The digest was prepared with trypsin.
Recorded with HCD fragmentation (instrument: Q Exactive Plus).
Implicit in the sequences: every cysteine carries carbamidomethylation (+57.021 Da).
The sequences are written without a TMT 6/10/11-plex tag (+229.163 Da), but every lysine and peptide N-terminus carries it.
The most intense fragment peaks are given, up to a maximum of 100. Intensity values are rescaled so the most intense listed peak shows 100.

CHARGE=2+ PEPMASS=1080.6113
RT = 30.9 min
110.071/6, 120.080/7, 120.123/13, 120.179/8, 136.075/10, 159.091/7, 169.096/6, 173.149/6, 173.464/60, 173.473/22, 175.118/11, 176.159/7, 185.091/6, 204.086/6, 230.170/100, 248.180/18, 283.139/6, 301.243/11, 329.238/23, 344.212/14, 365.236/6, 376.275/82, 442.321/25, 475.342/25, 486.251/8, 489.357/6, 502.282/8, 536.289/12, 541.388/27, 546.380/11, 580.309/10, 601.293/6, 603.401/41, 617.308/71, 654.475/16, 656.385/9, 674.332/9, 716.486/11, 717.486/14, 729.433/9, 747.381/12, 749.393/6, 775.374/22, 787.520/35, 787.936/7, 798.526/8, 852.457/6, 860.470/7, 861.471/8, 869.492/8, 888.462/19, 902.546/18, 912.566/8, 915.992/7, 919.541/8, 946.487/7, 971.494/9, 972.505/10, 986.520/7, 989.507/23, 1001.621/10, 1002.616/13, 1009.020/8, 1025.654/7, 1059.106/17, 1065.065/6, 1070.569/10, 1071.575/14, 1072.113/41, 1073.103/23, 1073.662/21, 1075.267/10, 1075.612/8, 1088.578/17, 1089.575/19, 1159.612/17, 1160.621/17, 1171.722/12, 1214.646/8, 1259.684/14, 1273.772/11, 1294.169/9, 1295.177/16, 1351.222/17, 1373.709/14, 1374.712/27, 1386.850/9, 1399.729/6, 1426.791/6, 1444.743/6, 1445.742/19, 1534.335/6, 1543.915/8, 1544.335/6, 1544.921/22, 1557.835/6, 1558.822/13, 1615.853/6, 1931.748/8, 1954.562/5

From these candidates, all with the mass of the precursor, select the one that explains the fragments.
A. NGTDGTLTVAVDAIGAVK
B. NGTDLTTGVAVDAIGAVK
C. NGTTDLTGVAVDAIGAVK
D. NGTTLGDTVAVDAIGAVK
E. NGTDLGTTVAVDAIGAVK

Candidate A.

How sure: 0.99
Annotation: whole tag at 230.170; b1 at 344.212; y1 at 376.275; y2 at 475.342; b3 at 502.282; y3 at 546.380; y4 at 603.401; b4 at 617.308; b5 at 674.332; y5 at 716.486; a6 at 747.381; b6 at 775.374; y6 at 787.520; a7 at 860.470; a7 iso1 at 861.471; b7 at 888.462; y7 at 902.546; b8-H2O at 971.494; b8-H2O iso1 at 972.505; b8 at 989.507; y8 at 1001.621; b9-H2O at 1070.569; b9 at 1088.578; b9 iso1 at 1089.575; b10 at 1159.612; b10 iso1 at 1160.621; y10 at 1171.722; b12 at 1373.709; b13 at 1444.743; y14 at 1543.915; b14 at 1557.835